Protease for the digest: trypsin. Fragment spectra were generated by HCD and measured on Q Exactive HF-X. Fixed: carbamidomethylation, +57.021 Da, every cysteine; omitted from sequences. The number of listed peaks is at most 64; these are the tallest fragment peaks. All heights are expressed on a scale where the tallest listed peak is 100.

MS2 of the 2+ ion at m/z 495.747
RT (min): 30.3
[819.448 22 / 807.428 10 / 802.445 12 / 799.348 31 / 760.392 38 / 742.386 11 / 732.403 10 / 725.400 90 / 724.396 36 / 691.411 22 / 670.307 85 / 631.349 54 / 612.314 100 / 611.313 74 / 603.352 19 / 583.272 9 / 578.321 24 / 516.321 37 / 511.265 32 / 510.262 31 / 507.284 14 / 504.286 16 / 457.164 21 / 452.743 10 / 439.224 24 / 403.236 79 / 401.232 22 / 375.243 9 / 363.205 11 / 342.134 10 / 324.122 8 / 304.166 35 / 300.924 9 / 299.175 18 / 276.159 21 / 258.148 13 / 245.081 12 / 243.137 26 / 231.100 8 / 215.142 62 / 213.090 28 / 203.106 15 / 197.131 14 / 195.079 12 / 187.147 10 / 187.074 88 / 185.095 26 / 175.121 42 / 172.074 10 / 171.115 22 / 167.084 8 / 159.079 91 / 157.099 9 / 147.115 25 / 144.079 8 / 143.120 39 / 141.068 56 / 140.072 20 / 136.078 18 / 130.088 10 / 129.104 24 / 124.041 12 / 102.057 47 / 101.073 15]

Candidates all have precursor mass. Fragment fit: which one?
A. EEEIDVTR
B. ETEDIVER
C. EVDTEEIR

The answer is B. Matched b and y ions by option: 3 for A, 7 for B and 1 for C.

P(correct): 99%
Labelled peaks: 175.121 is y1 | 304.166 is y2 | 403.236 is y3 | 516.321 is y4 | 631.349 is y5 | 760.392 is y6 | 231.100 is b2 | 742.386 is y6-H2O | 213.090 is b2-H2O | 342.134 is b3-H2O | 457.164 is b4-H2O | 102.057 is a1 | 203.106 is a2
Likely co-fragmented peptide: AVQLASATTK, charge 2, m/z 495.29; its peaks: 147.115 is y1 | 171.115 is b2 | 299.175 is b3 | 507.284 is y5 | 578.321 is y6 | 691.411 is y7